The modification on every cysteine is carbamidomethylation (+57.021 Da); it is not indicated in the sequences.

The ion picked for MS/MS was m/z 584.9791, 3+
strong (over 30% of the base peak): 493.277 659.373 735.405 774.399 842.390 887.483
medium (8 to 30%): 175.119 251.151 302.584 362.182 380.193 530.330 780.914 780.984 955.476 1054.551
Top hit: HIEIIEMIDEELIR
Estimated confidence: confident, 99%
Formula: C77H129N19O25S
Mass error: +1.5 ppm
Bonds covered: 9 of 13
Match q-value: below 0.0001
Taxon: Cajanus cajan
Observed mass: 1751.915 Da
Order taken from the database: H1-I2, I5-E6, E11-I13
What each peak is: y6 (774.399), b4 (493.277), b6 (735.405), y5 (659.373), y7 (887.483), b2 (251.151), y4 (530.330), y1 (175.119), b3-H2O (362.182), b3 (380.193)

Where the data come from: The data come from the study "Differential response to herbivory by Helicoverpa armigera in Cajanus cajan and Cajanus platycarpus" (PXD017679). Species: Cajanus cajan. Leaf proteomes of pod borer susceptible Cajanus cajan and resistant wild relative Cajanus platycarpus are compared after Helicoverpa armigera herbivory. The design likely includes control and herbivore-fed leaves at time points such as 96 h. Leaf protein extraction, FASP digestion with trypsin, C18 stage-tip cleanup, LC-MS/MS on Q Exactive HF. Conditions of this sample: material: leaf. For digestion, trypsin was used. These spectra were measured on Q Exactive HF.